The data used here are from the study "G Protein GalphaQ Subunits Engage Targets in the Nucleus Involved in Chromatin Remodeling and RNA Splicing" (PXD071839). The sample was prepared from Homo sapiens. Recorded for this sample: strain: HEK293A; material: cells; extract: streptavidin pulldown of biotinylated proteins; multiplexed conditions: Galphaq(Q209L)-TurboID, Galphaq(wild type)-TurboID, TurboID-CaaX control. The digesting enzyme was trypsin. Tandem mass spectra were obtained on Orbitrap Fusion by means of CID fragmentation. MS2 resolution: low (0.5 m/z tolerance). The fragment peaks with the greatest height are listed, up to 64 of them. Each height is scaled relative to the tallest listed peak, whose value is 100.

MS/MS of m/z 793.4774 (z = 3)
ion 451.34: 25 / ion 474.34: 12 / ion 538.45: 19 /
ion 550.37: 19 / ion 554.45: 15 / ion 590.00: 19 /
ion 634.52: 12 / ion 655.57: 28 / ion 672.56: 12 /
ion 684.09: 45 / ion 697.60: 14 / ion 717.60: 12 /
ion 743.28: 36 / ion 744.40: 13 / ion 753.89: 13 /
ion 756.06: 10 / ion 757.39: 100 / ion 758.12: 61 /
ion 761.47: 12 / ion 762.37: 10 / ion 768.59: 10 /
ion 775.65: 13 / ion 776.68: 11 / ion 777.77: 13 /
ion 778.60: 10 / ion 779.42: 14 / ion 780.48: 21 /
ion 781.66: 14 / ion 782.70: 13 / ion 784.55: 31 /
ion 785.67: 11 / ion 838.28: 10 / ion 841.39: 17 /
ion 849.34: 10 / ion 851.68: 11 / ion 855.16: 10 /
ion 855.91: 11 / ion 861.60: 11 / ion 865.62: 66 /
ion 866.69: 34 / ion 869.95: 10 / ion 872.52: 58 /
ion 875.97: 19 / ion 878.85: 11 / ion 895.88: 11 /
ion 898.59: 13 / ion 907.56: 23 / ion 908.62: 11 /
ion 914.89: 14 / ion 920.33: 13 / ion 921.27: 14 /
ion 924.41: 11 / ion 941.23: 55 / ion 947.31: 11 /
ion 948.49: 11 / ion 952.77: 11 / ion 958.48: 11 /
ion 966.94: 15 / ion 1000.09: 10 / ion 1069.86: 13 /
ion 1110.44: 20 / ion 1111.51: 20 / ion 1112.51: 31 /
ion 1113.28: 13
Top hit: [TMTpro]-K[TMTpro]QIEAMGFPAFVK[TMTpro] - 99%
PTMs: a TMTpro tag on the N-terminus, a TMTpro tag on K1 and a TMTpro tag on K13
Formula: C93[13C]21H183N19[15N]6O26S
Calculated mass: 2377.4013 Da
Bond coverage: 8 of 12
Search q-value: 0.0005
Source protein: Copper-transporting ATPase 1 (ATP7A, Q04656)
Organism: Homo sapiens
Labelled peaks:
| m/z | ion |
|---|---|
| 757.39 | y(11) 2+ or b(8) 2+ |
| 865.62 | y(5) or b(2) |
| 684.09 | b(7) 2+ |
| 655.57 | b(6) 2+ |
| 451.34 | y(1) |
| 590.00 | b(5) 2+ |
| 550.37 | y(2) |
| 554.45 | b(4) 2+ |
| 697.60 | y(3) |
| 768.59 | y(4) |